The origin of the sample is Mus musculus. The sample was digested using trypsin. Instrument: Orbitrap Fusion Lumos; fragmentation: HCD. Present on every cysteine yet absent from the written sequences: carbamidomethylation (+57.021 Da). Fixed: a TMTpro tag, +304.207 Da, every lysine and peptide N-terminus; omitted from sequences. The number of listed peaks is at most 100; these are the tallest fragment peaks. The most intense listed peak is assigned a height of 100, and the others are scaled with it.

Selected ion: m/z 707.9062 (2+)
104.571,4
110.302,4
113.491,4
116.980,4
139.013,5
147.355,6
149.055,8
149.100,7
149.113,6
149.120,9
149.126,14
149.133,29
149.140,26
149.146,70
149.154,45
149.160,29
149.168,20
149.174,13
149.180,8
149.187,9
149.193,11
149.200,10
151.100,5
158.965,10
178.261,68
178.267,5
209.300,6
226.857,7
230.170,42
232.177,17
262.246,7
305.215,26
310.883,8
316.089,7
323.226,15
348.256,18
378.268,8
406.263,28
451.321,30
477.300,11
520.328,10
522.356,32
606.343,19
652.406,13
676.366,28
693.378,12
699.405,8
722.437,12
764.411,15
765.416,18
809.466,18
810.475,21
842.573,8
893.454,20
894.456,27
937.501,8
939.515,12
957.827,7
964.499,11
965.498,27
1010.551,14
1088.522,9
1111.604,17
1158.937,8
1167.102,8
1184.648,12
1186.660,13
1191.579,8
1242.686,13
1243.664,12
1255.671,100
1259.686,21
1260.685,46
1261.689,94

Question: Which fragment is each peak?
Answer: y1 +K at 451.321 | y2 +A at 522.356 | y4 +AE at 722.437 | y5 +S at 809.466 | b1 +T at 406.263 | b2 +A at 477.300 | b3 +E at 606.343 | b4 +S at 693.378 | b5 +A at 764.411 | b6 +E at 893.454 | b7 +A at 964.499 | a1 at 378.268 | intact tag at 305.215

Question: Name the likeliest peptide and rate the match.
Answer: TAESAEAK (secure)

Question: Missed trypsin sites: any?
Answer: None were missed.

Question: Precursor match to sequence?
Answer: Taking 707.9053 as the calculated m/z, the error equals +1.3 ppm.